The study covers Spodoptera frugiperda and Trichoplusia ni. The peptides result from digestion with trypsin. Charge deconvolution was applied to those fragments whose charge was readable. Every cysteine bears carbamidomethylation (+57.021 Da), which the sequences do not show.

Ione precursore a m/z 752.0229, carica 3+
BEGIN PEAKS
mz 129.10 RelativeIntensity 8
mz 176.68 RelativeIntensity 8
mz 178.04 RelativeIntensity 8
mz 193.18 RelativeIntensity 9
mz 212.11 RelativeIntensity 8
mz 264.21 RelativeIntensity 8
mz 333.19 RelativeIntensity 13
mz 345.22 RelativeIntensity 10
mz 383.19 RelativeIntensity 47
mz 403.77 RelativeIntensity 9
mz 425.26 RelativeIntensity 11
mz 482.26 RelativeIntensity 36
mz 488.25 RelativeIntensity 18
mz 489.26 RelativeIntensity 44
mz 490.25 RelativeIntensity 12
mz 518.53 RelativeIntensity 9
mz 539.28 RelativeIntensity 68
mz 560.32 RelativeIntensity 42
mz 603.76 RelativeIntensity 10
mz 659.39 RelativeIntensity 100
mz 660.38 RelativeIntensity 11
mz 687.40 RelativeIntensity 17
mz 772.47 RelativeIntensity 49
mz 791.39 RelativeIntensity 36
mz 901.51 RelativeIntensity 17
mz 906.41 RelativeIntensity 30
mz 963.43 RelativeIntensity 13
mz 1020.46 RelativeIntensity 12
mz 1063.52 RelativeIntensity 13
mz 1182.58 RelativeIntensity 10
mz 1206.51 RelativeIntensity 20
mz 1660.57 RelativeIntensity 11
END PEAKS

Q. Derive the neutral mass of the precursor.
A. With 1.00728 as the proton mass, (m/z − 1.00728) × 3 = 2253.047 Da.

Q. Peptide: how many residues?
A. The peptide has 20 residues.

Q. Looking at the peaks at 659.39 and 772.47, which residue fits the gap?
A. The gap equals 113.08 and corresponds to leucine or isoleucine (L/I), which has a residue mass of 113.08.

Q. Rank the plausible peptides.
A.
- LRGWYDN[Deamidated]GGADM[Oxidation]EIVNISAR | 0.98

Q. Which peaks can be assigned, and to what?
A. 333.19 y3, 560.32 y5, 603.76 b11^2+, 659.39 y6, 772.47 y7, 791.39 b6, 901.51 y8, 906.41 b7, 963.43 b8, 1020.46 b9, 1206.51 b11

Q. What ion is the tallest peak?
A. m/z 659.39 = y6; the last 6 residues (VNISAR), charge 1+.

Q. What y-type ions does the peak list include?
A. y3, y5, y6, y7 and y8.

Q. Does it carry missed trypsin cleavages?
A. Yes; the enzyme missed 1, after R2.